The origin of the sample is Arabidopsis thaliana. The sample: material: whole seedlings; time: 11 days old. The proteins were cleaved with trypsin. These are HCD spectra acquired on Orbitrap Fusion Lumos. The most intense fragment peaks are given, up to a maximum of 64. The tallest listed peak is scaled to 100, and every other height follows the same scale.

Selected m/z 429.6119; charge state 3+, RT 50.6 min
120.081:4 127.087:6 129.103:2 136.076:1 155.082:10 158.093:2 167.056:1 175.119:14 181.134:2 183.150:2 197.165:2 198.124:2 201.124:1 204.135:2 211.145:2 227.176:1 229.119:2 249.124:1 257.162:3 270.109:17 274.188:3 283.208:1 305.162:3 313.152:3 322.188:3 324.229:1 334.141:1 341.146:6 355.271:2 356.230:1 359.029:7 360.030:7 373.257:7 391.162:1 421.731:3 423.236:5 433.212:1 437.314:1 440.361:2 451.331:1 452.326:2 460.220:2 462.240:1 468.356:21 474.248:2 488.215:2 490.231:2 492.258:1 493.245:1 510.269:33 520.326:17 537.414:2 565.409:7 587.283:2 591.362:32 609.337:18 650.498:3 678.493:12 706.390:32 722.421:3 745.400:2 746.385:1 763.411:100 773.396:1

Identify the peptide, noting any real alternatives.
KLLLPLVSTFR
How sure: near certain

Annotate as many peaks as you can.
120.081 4 immonium F
127.087 6 ?
129.103 2 ?
136.076 1 ?
155.082 10 ?
158.093 2 y1-NH3
167.056 1 ?
175.119 14 y1
181.134 2 ?
183.150 2 ?
197.165 2 ?
198.124 2 ?
201.124 1 ?
204.135 2 ?
211.145 2 ?
227.176 1 ?
229.119 2 ?
249.124 1 ?
257.162 3 ?
270.109 17 ?
274.188 3 ?
283.208 1 b5^2
305.162 3 y2-NH3
313.152 3 ?
322.188 3 y2
324.229 1 internal-LLP
334.141 1 ?
341.146 6 ?
355.271 2 b3
356.230 1 ?
359.029 7 ?
360.030 7 ?
373.257 7 ?
391.162 1 ?
421.731 3 ?
423.236 5 y3
433.212 1 ?
437.314 1 internal-LLLP
440.361 2 a4
451.331 1 b4-NH3
452.326 2 ?
460.220 2 ?
462.240 1 ?
468.356 21 b4
474.248 2 ?
488.215 2 ?
490.231 2 ?
492.258 1 y4-H2O
493.245 1 y4-NH3
510.269 33 y4
520.326 17 ?
537.414 2 a5
565.409 7 b5
587.283 2 ?
591.362 32 ?
609.337 18 y5
650.498 3 a6
678.493 12 b6
706.390 32 ?
722.421 3 y6
745.400 2 ?
746.385 1 ?
763.411 100 ?
773.396 1 ?

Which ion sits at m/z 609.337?
The ion y5 accounts for m/z 609.337: the last 5 residues (VSTFR), charge 1+.

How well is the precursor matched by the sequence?
The theoretical value, m/z 429.6113, yields a relative error of +1.3 ppm.